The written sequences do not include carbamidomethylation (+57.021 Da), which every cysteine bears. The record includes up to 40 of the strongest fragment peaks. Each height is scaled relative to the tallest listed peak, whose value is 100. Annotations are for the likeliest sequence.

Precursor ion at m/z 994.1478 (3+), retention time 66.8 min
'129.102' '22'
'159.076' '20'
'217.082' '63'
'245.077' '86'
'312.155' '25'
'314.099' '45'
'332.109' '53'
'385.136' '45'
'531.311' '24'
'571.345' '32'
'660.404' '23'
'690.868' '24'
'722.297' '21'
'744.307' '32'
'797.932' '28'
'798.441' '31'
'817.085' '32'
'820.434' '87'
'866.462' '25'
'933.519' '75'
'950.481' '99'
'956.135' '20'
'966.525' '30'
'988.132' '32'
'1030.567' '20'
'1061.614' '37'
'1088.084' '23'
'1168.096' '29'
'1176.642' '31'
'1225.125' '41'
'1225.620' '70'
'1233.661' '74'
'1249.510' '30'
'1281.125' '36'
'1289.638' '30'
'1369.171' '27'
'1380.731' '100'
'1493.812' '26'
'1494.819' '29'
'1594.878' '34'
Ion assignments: y6 = 660.404; y7 = 820.434; y8 = 933.519; y9 = 1061.614; y9++ = 531.311; y10 = 1176.642; y11 = 1233.661; y12 = 1380.731; y12++ = 690.868; y13 = 1493.812; y14++ = 797.932; y15++ = 866.462; y17++ = 966.525; y18++ = 1030.567; y19++ = 1088.084; y20++ = 1168.096; y21++ = 1225.125; y22++ = 1289.638; b2 = 245.077; b3 = 332.109; b11 = 1249.510; b13++ = 744.307; y22-NH3++ = 1281.125; b3-H2O = 314.099; b4-H2O = 385.136; a2 = 217.082; prec-H2O+++ = 988.132; int(SA) = 159.076; y14++ iso1 = 798.441; y21++ iso1 = 1225.620; y13 iso1 = 1494.819
Interpretation: DESAENCDKSLHTLFGDKLCTVATLR
P(correct): 0.99
Modifications: only the fixed ones
Molecular formula: C124H202N36O45S2
Theoretical neutral mass: 2979.4066 Da
Source protein: Albumin (ALB, P02768)
Protein's organism: Homo sapiens
Order taken from the database: D1-E2, S10-L11, T21-R26

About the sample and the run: The sample was obtained from Homo sapiens. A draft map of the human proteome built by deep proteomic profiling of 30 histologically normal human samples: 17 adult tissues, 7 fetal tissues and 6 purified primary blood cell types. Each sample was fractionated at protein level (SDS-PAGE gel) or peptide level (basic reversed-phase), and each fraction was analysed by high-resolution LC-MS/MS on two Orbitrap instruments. The sample: clinical group: histologically normal; time: fetal; material: gut; extract: basic reversed-phase peptide fractionation; method: basic reversed-phase fractionation, LTQ Orbitrap Elite; fraction: 14. Fragmented by HCD.